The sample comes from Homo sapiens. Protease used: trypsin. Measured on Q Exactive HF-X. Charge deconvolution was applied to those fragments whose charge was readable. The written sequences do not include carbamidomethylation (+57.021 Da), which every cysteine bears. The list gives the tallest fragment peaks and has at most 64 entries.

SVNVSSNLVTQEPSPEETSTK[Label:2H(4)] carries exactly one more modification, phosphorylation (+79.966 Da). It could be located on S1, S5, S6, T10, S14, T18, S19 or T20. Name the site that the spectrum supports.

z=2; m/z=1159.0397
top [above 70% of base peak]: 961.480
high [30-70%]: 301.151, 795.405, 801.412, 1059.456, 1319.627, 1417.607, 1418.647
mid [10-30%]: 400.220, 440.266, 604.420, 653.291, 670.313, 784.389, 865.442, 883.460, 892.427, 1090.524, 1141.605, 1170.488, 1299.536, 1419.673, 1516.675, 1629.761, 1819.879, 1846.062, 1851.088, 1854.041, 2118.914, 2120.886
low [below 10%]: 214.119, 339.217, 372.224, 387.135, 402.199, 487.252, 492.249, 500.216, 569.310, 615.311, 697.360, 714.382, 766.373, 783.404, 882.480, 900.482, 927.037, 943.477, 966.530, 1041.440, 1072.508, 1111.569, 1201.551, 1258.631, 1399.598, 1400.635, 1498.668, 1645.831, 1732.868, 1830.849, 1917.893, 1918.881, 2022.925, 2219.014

Judged by y9 at 1059.456 and b12 at 1258.631, the fit is to S14 and not to T10. A fit to y4 at 440.266, y5 at 569.310 and y7 at 795.405 is obtained with S14 and not with T18. The ion evidence from y3 at 339.217, y4 at 440.266 and y7 at 795.405 matches a modified S14 and not a modification on S19. SVNVSSNLVTQEPS[Phospho]PEETSTK[Label:2H(4)], with S14 as the site.

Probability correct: 99%
Explained peaks: 339.217 = y3, 440.266 = y4, 569.310 = y5, 795.405 = y7, 1059.456 = y9, 1417.607 = y12, 1516.675 = y13, 1629.761 = y14, 1830.849 = y16, 301.151 = b3, 400.220 = b4, 487.252 = b5, 801.412 = b8, 900.482 = b9, 1258.631 = b12, 961.480 = y9-H3PO4, 1041.440 = y9-H2O, 1090.524 = y10-H3PO4, 1170.488 = y10-H2O, 1299.536 = y11-NH3, 1319.627 = y12-H3PO4, 1399.598 = y12-H2O, 1498.668 = y13-H2O, 1645.831 = y15-H3PO4, 1732.868 = y16-H3PO4, 1819.879 = y17-H3PO4, 670.313 = b7-H2O, 783.404 = b8-H2O, 784.389 = b8-NH3, 883.460 = b9-NH3, 1111.569 = b11-H2O, 372.224 = a4, 214.119 = internal VN, 402.199 = internal SSNL